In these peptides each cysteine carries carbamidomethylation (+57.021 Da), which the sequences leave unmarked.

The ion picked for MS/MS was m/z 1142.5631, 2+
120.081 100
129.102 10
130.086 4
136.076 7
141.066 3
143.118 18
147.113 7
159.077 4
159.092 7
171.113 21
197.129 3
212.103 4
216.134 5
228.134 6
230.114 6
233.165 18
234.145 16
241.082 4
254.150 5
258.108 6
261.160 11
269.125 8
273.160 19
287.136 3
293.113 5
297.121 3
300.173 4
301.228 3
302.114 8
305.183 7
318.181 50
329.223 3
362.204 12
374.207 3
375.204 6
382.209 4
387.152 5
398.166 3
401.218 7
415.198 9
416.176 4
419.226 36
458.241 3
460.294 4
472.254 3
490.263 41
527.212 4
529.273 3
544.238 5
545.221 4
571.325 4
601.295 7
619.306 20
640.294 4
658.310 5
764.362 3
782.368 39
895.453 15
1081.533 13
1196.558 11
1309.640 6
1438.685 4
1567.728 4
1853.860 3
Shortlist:
#1 GIFLGTQEEIDWIYEAGGASK	very high
Calculated mass: 2283.1059 Da
Matched intensity: 87%
Backbone bonds with an ion: 17 of 20
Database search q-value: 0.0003
Protein: Proline iminopeptidase (pip, Q73J01)
Residues: 134-154
Protein's organism: Treponema denticola
Precursor neutral mass: 2283.112 Da
Assigned peaks: 147.11 [y1], 234.15 [y2], 305.18 [y3], 362.20 [y4], 419.23 [y5], 490.26 [y6], 619.31 [y7], 782.37 [y8], 895.45 [y9], 1081.53 [y10], 1196.56 [y11], 1309.64 [y12], 1438.69 [y13], 1567.73 [y14], 1853.86 [y17], 171.11 [b2], 318.18 [b3], 129.10 [y1-H2O], 130.09 [y1-NH3], 216.13 [y2-H2O], 401.22 [y5-H2O], 472.25 [y6-H2O], 601.30 [y7-H2O], 764.36 [y8-H2O], 300.17 [b3-H2O], 571.33 [b6-H2O], 143.12 [a2], 141.07 [GT-H2O internal], 159.08 [GT internal], 212.10 [TQ-H2O internal], 230.11 [TQ internal], 233.17 [IF-CO internal], 258.11 [QE internal], 261.16 [IF internal], 269.13 [GTQ-H2O internal], 287.14 [GTQ internal], 293.11 [YE internal], 302.11 [DW internal], 387.15 [QEE internal], 415.20 [IDW internal], 416.18 [GTQE internal], 544.24 [EIDW internal], 120.08 [F immonium], 136.08 [Y immonium], 159.09 [W immonium]

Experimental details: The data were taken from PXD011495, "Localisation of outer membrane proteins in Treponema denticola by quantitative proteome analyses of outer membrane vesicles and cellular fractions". Taxonomy: Treponema denticola ATCC 35405. Cleavage enzyme: trypsin. Acquisition details: instrument Q Exactive, fragmentation HCD.